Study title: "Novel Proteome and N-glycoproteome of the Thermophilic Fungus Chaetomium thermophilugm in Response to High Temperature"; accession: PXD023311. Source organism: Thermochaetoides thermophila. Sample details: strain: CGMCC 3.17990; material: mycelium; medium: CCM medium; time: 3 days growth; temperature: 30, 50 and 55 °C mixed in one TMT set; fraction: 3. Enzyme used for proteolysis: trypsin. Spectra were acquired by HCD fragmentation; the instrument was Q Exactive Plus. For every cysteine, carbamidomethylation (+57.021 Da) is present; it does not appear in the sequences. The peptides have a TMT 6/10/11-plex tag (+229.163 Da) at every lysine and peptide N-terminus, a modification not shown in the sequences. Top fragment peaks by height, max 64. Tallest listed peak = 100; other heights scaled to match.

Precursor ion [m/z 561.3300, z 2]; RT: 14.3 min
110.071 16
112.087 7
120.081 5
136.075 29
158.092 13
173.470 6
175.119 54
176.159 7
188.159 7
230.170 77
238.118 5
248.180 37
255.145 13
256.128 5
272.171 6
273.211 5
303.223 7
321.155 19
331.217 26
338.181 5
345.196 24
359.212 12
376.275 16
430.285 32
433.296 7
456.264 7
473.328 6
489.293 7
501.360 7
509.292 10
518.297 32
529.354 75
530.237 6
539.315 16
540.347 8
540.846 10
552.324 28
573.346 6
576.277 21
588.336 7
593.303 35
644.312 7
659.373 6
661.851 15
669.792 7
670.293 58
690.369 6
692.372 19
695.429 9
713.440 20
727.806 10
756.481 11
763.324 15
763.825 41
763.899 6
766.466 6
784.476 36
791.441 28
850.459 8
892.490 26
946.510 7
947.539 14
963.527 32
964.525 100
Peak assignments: y1 +R 175.119; y2 +Y 338.181; y5 +PSA 593.303; y6 +V 692.372; y7 +V 791.441; b1 +T 331.217; b2 +V 430.285; b3 +V 529.354; b5 +PS 713.440; b6 +A 784.476; b7 +Y 947.539; y1-NH3 158.092; y2-NH3 321.155; y5-NH3 576.277; b5-H2O 695.429; b6-H2O 766.466; a1 303.223; a3 501.360; a6 756.481; parent-H2O 2+ 552.324; int. PSA-H2O 238.118; int. PSA 256.128; immonium R-NH3 112.087; immonium Y 136.075; intact tag 230.170
Possible identities:
- TVVPSAYR, firm
Chemical formula: C48[13C]4H85N12[15N]O14 | Cleavages seen: 6 of 7 | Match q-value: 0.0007 | Protein match: Voltage-gated chloride channel-like protein (CTHT_0070490, G0SHL8) | Order taken from the database: P4-S5